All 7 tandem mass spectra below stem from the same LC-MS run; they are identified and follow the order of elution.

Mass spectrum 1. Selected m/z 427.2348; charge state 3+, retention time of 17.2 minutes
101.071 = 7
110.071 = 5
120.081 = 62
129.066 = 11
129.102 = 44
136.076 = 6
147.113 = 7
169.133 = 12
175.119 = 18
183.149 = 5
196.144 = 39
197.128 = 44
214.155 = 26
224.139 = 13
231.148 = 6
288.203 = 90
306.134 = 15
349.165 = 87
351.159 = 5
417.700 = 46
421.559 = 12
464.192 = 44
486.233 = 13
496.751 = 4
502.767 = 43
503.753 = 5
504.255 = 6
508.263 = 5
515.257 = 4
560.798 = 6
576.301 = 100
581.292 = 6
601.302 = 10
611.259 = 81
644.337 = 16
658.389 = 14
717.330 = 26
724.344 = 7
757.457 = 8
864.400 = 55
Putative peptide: KFGFRPSGDLR
Estimated confidence: very strong, 99%
Close rivals: none
Interpreted peaks: immonium F (120.081), y1 (175.119), y2 (288.203), precursor-NH3^3 (421.559), b9^2 (496.751), y9^2 (502.767), internal FGFR (508.263), y10^2 (576.301), y6 (644.337)

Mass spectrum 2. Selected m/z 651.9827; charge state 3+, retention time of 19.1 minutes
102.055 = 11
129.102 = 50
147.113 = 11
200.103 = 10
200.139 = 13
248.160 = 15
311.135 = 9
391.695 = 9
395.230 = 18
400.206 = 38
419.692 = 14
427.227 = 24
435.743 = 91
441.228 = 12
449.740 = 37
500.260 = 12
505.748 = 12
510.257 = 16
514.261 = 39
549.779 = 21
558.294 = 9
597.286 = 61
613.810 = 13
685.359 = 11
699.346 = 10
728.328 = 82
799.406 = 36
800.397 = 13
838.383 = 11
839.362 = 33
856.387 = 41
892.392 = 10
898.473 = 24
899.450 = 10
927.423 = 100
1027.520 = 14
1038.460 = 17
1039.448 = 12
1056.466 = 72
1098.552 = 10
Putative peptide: AKKGQGDNVEAQMSDFTK
Estimated confidence: very strong, 99%
Close rivals: none
Interpreted peaks: immonium E (102.055), y1-H2O (129.102), y1 (147.113), internal AQ (200.103), b2 (200.139), y2 (248.160), b8-NH3^2 (391.695), y3 (395.230), b8^2 (400.206), y7-H2O^2 (419.692), b9-NH3^2 (441.228), b9^2 (449.740), b10-NH3^2 (505.748), y4 (510.257), b10^2 (514.261), b11^2 (549.779), y5 (597.286), b12^2 (613.810), b7 (685.359), y6 (728.328), b8 (799.406), y7-H2O (838.383), y7-NH3 (839.362), y7 (856.387), b9 (898.473), y8 (927.423), b10 (1027.520), y9-H2O (1038.460), y9-NH3 (1039.448), y9 (1056.466), b11 (1098.552)

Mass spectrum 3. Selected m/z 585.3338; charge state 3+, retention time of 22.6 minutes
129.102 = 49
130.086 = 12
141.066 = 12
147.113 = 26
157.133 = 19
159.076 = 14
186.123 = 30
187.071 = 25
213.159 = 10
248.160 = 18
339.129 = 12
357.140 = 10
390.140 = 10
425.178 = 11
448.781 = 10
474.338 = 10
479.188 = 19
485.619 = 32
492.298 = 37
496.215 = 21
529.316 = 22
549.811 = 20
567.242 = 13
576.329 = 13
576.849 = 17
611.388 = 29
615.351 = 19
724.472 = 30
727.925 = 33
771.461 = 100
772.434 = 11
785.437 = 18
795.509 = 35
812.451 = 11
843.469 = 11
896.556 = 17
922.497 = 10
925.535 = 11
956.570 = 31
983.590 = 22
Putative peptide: AIDPKLIDDLNSRRK
Estimated confidence: strong, 90%
Close rivals: none
Interpreted peaks: y1-H2O (129.102), y1-NH3 (130.086), y1 (147.113), a2 (157.133), y12^3 (485.619), y4-NH3 (529.316), y9-H2O^2 (549.811), y10^2 (615.351), y12^2 (727.925), y13^2 (785.437)

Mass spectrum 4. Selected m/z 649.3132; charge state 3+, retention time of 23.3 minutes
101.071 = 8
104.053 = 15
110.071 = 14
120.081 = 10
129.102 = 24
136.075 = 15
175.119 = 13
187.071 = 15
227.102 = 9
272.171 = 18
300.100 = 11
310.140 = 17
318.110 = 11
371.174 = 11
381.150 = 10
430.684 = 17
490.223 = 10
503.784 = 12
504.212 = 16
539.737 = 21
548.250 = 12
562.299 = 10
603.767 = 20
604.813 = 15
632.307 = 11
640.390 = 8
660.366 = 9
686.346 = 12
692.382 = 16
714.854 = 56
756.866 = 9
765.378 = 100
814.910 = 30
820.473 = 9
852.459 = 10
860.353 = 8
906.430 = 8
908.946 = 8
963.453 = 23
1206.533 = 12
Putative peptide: EGMVTGYSDWKKQNFR
Estimated confidence: very strong, 99%
Close rivals: none
Interpreted peaks: immonium Q (101.071), immonium M (104.053), immonium F (120.081), immonium Y (136.075), y1 (175.119), b2 (187.071), b3-H2O (300.100), b3 (318.110), y7^2 (503.784), y9^2 (604.813), y10^2 (686.346), y5 (692.382), y11^2 (714.854), y12-NH3^2 (756.866), y12^2 (765.378), y13^2 (814.910), y6 (820.473), y15^2 (908.946)

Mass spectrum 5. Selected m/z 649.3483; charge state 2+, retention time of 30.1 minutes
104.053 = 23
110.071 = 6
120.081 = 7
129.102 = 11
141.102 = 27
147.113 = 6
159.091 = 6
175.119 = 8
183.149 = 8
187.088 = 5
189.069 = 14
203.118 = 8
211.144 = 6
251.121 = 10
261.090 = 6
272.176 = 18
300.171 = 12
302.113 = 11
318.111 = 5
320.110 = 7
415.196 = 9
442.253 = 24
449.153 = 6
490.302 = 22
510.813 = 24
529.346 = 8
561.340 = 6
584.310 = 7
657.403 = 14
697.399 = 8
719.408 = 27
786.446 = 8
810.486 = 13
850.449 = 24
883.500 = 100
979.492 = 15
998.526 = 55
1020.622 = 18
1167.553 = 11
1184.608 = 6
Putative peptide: IWDPEQAAVIR
Estimated confidence: very strong, 99%
Close rivals: none
Interpreted peaks: immonium W (159.091), y1 (175.119), a2 (272.176), b2 (300.171), internal WD (302.113), b3 (415.196), y8^2 (442.253), y5 (529.346), y6 (657.403), y7 (786.446), y8 (883.500), y9 (998.526), y10 (1184.608)
Probable second peptide in the scan: MGMEMGTAPFVK/2 at m/z 649.80, with y1 (147.113), b2 (189.069), b3 (320.110), b4 (449.153), y4 (490.302), y5 (561.340), y7 (719.408), y8 (850.449), y9 (979.492), y11 (1167.553)

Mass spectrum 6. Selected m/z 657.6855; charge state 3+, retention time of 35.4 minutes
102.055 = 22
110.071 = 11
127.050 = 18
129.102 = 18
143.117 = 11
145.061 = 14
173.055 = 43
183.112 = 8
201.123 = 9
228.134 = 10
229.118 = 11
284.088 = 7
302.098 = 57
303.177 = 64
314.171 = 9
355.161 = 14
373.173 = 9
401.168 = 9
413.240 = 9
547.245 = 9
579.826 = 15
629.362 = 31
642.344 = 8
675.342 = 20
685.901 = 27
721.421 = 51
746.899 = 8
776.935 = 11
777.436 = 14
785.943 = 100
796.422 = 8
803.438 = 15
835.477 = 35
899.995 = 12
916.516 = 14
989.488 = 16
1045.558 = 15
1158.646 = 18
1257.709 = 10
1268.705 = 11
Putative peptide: GDEVEAIVLEIKKEDQR
Estimated confidence: very strong, 99%
Close rivals: none
Interpreted peaks: immonium E (102.055), a2 (145.061), b2 (173.055), internal EV-CO (201.123), internal EV (229.118), b3-H2O (284.088), b3 (302.098), y2 (303.177), internal EAI (314.171), a4 (373.173), b4 (401.168), internal VEAI (413.240), y4 (547.245), y9^2 (579.826), y10^2 (629.362), y5 (675.342), y11^2 (685.901), y12^2 (721.421), y13-H2O^2 (776.935), y13-H2O^2 13C (777.436), y13^2 (785.943), y6 (803.438), y14^2 (835.477), y15^2 (899.995), y7 (916.516), y8 (1045.558), y9 (1158.646), y10 (1257.709)

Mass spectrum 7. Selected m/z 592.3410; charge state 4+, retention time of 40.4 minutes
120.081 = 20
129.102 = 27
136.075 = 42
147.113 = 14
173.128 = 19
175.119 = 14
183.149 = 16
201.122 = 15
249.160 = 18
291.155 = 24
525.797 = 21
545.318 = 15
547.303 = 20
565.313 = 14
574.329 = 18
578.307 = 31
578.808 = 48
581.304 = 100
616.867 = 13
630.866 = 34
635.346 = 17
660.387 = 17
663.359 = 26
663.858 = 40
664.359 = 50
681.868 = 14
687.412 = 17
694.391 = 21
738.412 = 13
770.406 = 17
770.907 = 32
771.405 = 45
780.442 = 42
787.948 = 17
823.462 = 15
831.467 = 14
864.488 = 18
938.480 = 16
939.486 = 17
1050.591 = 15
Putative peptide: IFRKWFTAPILEGLLPHAEK
Estimated confidence: strong, 90%
Close rivals: none
Interpreted peaks: immonium F (120.081), y1-H2O (129.102), y1 (147.113), y5^2 (291.155), b8^2 (525.797), b9-H2O^2 (565.313), b9^2 (574.329), y5 (581.304), b10^2 (630.866), b11^2 (687.412), y6 (694.391), b13^2 (780.442), y8 (864.488), b8 (1050.591)

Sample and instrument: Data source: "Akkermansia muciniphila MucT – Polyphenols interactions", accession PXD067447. The sample material stems from Akkermansia muciniphila ATCC BAA-835. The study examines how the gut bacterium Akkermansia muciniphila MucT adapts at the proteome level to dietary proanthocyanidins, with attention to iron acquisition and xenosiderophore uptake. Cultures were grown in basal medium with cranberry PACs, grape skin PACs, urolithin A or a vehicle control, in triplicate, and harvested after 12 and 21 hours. The digesting enzyme was trypsin. Note that the data were acquired on Orbitrap Exploris 480 with HCD fragmentation.